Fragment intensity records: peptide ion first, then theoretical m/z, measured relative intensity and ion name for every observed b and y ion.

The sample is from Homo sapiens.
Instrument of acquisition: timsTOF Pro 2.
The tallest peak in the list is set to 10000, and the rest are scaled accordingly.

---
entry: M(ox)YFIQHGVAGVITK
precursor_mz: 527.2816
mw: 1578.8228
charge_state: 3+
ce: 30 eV
mz: [248.160, 311.106, 361.245, 418.692, 441.264, 447.202, 458.174, 505.293, 517.334, 560.766, 561.835, 588.372, 635.369, 687.440, 699.317, 716.901, 744.461, 881.520, 893.397, 992.466, 1009.579, 1120.524, 1122.663, 1219.593]
intensity: [8115, 5093, 7451, 10000, 8491, 9526, 8208, 9150, 6509, 9717, 8398, 5566, 8115, 2642, 3113, 9341, 7832, 9526, 2925, 3491, 4812, 5566, 3867, 2358]
assignment: ["y(2)", "b(2)", "y(3)", "b(6) 2+", "y(9) 2+", "b(7) 2+", "b(3)", "y(10) 2+", "y(5)", "b(10) 2+", "y(11) 2+", "y(6)", "y(12) 2+", "y(7)", "b(5)", "y(13) 2+", "y(8)", "y(9)", "b(7)", "b(8)", "y(10)", "b(10)", "y(11)", "b(11)"]

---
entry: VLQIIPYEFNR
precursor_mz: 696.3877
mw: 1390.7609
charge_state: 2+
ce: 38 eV
mz: [341.218, 436.230, 454.302, 565.273, 567.386, 728.336, 825.389, 938.473, 956.545, 1051.557, 1179.616]
intensity: [4167, 4480, 3333, 2188, 2240, 2500, 10000, 4531, 2551, 3176, 1927]
assignment: ["b(3)", "y(3)", "b(4)", "y(4)", "b(5)", "y(5)", "y(6)", "y(7)", "b(8)", "y(8)", "y(9)"]

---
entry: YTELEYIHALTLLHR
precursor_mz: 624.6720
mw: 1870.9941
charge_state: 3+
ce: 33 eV
mz: [312.178, 425.262, 480.791, 507.245, 538.346, 618.864, 636.288, 639.394, 683.385, 739.928, 752.478, 799.351, 804.449, 823.515, 854.973, 960.574, 1073.658, 1233.615]
intensity: [10000, 5332, 6890, 5776, 6221, 4519, 3259, 2296, 4519, 4297, 7998, 1630, 7036, 3777, 4963, 5112, 7852, 2371]
assignment: ["y(2)", "y(3)", "y(8) 2+", "b(4)", "y(4)", "y(10) 2+", "b(5)", "y(5)", "y(11) 2+", "y(12) 2+", "y(6)", "b(6)", "y(13) 2+", "y(7)", "y(14) 2+", "y(8)", "y(9)", "b(10)"]

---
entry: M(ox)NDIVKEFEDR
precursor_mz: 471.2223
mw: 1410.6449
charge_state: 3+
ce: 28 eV
mz: [290.146, 377.113, 412.201, 419.188, 461.735, 490.197, 566.257, 575.791, 632.812, 695.299, 823.394, 846.403, 922.463]
intensity: [4690, 508, 7290, 2656, 5366, 4407, 5083, 9941, 7007, 10000, 2937, 5762, 3108]
assignment: ["y(2)", "b(3)", "y(6) 2+", "y(3)", "y(7) 2+", "b(4)", "y(4)", "y(9) 2+", "y(10) 2+", "y(5)", "y(6)", "b(7)", "y(7)"]

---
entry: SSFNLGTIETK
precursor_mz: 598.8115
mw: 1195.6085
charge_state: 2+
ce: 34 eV
mz: [322.140, 377.203, 436.183, 490.287, 591.335, 648.356, 707.336, 761.440, 875.483, 949.463, 1022.552]
intensity: [4365, 6665, 6113, 6904, 6904, 5479, 4365, 2698, 8730, 5874, 10000]
assignment: ["b(3)", "y(3)", "b(4)", "y(4)", "y(5)", "y(6)", "b(7)", "y(7)", "y(8)", "b(9)", "y(9)"]

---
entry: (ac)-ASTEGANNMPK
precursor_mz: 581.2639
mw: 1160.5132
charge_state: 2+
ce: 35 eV
mz: [488.199, 603.292, 731.350, 787.322, 860.393]
intensity: [4922, 10000, 3770, 9692, 3770]
assignment: ["b(5)", "y(5)", "y(7)", "b(8)", "y(8)"]

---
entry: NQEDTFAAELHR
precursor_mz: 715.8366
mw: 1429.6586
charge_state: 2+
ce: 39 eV
mz: [312.178, 372.151, 425.262, 487.178, 554.305, 588.226, 625.342, 696.379, 735.294, 843.447, 877.369, 944.495, 1006.411, 1059.522, 1188.564, 1256.554]
intensity: [2661, 5645, 3145, 8066, 4597, 6694, 5889, 7417, 4436, 5161, 2339, 5244, 4517, 10000, 9355, 2661]
assignment: ["y(2)", "b(3)", "y(3)", "b(4)", "y(4)", "b(5)", "y(5)", "y(6)", "b(6)", "y(7)", "b(8)", "y(8)", "b(9)", "y(9)", "y(10)", "b(11)"]

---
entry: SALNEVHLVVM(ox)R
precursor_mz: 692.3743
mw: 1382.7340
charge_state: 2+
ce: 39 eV
mz: [272.160, 421.223, 515.246, 520.291, 614.314, 633.375, 751.373, 770.434, 864.457, 869.503, 963.526, 998.545, 1062.594, 1112.588, 1225.672]
intensity: [6172, 8086, 7446, 8618, 4148, 9253, 5747, 7129, 6597, 10000, 5850, 5425, 958, 3618, 4575]
assignment: ["b(3)", "y(3)", "b(5)", "y(4)", "b(6)", "y(5)", "b(7)", "y(6)", "b(8)", "y(7)", "b(9)", "y(8)", "b(10)", "y(9)", "y(10)"]

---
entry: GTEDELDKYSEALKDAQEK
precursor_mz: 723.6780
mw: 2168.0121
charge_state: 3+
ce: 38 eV
mz: [404.214, 416.232, 451.751, 475.251, 532.189, 559.788, 569.749, 590.278, 634.270, 641.320, 645.273, 669.788, 705.367, 718.373, 762.881, 790.378, 819.423, 831.457, 847.891, 883.944, 888.395, 902.494, 941.457, 1005.979, 1011.961, 1031.537, 1051.458, 1118.569, 1267.532, 1281.632, 1338.570, 1451.654]
intensity: [2367, 2664, 4792, 3728, 3018, 5503, 8047, 2544, 2485, 1953, 5801, 5327, 10000, 7930, 4319, 3965, 4971, 3137, 4260, 5918, 3965, 3254, 3906, 2249, 4143, 2900, 2781, 4023, 3433, 1656, 2072, 3787]
assignment: ["y(3)", "y(7) 2+", "y(8) 2+", "y(4)", "b(5)", "y(10) 2+", "b(10) 2+", "y(5)", "b(11) 2+", "y(11) 2+", "b(6)", "b(12) 2+", "y(12) 2+", "y(6)", "y(13) 2+", "b(14) 2+", "y(14) 2+", "y(7)", "b(15) 2+", "y(15) 2+", "b(8)", "y(8)", "y(16) 2+", "y(17) 2+", "b(18) 2+", "y(9)", "b(9)", "y(10)", "b(11)", "y(11)", "b(12)", "b(13)"]

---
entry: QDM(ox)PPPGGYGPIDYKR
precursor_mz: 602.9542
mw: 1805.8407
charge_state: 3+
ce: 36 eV
mz: [391.128, 466.277, 488.181, 563.288, 581.304, 611.814, 660.341, 694.388, 708.867, 739.308, 791.441, 796.329, 848.462, 1016.414, 1319.674]
intensity: [4661, 7896, 3684, 4661, 9175, 9849, 10000, 3083, 3835, 5186, 3909, 3459, 5112, 2406, 3909]
assignment: ["b(3)", "y(3)", "b(4)", "y(10) 2+", "y(4)", "y(11) 2+", "y(12) 2+", "y(5)", "y(13) 2+", "b(7)", "y(6)", "b(8)", "y(7)", "b(10)", "y(12)"]